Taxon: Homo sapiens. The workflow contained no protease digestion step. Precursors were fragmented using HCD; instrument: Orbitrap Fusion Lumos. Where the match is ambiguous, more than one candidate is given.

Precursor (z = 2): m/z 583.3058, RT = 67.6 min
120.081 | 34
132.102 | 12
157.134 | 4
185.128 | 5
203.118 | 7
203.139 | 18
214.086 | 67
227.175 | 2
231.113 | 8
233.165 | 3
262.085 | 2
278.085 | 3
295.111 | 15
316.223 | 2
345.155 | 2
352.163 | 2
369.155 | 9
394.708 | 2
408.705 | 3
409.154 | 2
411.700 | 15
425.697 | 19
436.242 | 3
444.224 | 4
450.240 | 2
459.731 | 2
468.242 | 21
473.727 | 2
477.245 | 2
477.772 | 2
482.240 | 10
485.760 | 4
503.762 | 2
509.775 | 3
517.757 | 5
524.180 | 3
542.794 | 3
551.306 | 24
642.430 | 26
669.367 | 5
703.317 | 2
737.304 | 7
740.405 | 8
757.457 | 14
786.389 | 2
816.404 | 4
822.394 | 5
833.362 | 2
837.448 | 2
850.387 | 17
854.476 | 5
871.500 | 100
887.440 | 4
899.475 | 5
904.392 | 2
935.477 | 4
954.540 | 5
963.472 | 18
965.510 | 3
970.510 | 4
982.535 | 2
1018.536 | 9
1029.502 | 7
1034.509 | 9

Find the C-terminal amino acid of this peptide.
Leucine or isoleucine, i.e. L/I.

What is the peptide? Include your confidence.
FM[Oxidation]NDGRILAL (99%)

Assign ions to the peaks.
immonium F 120.081, y1 132.102, y2-H2O 185.128, y2 203.139, internal-IL 227.175, b2-CH4SO 231.113, internal-M[Oxidation]N 262.085, b2 295.111, y3 316.223, b3-CH4SO 345.155, b6++ 369.155, b3 409.154, b7++ 425.697, b8-NH3++ 473.727, y9-CH4SO++ 477.772, b8++ 482.240, y9++ 509.775, b9++ 517.757, b4 524.180, precursor-CH4SO++ 551.306, y6 642.430, b6 737.304, y7 757.457, b7-CH4SO 786.389, a7 822.394, b7-NH3 833.362, b7 850.387, y8-NH3 854.476, y8 871.500, b8-CH4SO 899.475, a8 935.477, y9-CH4SO 954.540, b8 963.472, b9-CH4SO 970.510, y9 1018.536, b9 1034.509

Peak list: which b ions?
b2, b3, b4, b6, b7, b8 and b9.

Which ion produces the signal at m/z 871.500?
The peak at m/z 871.500 is y8: the last 8 residues (NDGRILAL), charge 1+.

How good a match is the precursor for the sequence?
Calculated m/z 583.3053 implies an error of +0.8 ppm.